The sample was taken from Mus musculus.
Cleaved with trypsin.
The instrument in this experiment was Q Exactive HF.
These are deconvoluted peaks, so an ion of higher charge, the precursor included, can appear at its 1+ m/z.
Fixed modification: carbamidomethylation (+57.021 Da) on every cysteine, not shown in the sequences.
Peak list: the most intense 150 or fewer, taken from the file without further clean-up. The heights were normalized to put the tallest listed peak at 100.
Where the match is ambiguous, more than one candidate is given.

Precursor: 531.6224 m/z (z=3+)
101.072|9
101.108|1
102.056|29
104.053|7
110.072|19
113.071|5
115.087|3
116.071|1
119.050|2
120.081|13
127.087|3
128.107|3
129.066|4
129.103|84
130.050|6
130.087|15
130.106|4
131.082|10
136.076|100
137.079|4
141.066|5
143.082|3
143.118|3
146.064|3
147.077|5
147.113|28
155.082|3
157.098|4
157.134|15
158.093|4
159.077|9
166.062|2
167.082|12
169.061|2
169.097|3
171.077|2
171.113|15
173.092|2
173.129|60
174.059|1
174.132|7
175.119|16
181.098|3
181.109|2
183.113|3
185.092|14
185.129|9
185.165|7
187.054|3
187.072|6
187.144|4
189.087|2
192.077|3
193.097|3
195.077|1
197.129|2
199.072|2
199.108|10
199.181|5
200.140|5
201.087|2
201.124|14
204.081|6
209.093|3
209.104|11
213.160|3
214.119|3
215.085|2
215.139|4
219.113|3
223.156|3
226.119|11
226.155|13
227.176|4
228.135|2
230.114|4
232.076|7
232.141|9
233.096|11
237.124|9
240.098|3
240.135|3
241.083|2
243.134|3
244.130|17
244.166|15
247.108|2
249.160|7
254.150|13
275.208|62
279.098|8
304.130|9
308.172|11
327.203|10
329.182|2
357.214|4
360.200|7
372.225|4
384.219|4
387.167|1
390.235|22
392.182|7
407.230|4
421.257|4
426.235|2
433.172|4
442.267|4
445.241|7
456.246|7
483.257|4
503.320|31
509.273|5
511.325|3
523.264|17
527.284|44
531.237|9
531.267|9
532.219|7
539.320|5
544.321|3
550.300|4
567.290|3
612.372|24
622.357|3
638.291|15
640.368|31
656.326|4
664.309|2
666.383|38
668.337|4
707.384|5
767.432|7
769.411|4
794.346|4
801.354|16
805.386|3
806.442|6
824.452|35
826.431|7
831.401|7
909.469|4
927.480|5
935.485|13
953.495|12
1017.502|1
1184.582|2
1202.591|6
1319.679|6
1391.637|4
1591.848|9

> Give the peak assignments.
147.113,y1
275.208,y2
390.235,y3
503.320,y4
666.383,y5
767.432,y6
384.219,y6++
824.452,y7
953.495,y8
199.108,b2
327.203,b3
456.246,b4
527.284,b5
640.368,b6
769.411,b7
826.431,b8
927.480,b9
129.103,y1-H2O
130.087,y1-NH3
372.225,y3-H2O
806.442,y7-H2O
935.485,y8-H2O
181.098,b2-H2O
509.273,b5-H2O
622.357,b6-H2O
909.469,b9-H2O
171.113,a2
612.372,a6
131.082,internal GT-CO
141.066,internal GT-H2O
157.134,internal AI-CO
159.077,internal GT
169.061,internal EG-H2O
173.092,internal EA-CO
185.129,internal AI
187.072,internal EG
201.087,internal EA
215.139,internal IE-CO
226.155,internal PK
243.134,internal IE
244.130,internal DK
329.182,internal KEA
357.214,internal IDK
392.182,internal YID
426.235,internal PKEA
442.267,internal KEAI
539.320,internal PKEAI
101.108,imm K
102.056,imm E
136.076,imm Y
130.106,y1-H2O isotope
137.079,imm Y isotope

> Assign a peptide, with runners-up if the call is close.
TPKEAIEGTYIDKK, secure, 99%

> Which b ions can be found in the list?
b2, b3, b4, b5, b6, b7, b8 and b9.

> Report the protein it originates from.
Small ribosomal subunit protein uS17 (Rps11, P62281), residues 46 to 59; number of other genes with the same peptide: 1.